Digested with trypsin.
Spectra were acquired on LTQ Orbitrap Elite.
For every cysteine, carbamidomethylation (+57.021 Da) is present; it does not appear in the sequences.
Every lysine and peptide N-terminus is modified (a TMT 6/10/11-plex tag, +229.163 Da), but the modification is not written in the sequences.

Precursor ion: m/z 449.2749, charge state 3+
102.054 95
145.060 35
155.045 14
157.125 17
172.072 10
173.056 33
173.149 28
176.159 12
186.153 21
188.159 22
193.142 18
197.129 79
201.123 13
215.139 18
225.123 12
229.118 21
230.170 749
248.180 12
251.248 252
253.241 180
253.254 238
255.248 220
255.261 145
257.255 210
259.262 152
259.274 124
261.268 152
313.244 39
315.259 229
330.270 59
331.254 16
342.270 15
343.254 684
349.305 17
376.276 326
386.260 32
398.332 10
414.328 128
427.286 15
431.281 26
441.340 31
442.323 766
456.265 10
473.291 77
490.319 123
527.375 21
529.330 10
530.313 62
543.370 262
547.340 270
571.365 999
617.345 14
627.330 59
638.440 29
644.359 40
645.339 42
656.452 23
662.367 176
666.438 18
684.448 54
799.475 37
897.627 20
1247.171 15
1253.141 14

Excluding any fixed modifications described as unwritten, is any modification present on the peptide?
Nope.

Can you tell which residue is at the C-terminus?
Lysine (K).

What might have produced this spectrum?
  LVEIDGNK [very high, 99%]

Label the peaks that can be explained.
y1 +K 376.276; y2 +N 490.319; y3 +G 547.340; y4 +D 662.367; b1 +L 343.254; b2 +V 442.323; b3 +E 571.365; b4 +I 684.448; b5 +D 799.475; y2-NH3 473.291; y3-H2O 529.330; y3-NH3 530.313; y4-H2O 644.359; y4-NH3 645.339; b4-H2O 666.438; a1 315.259; a2 414.328; a3 543.370; a4 656.452; int. DG-CO 145.060; int. GN 172.072; int. DG 173.056; int. VE-CO 201.123; int. VE 229.118; imm(E) 102.054; whole tag 230.170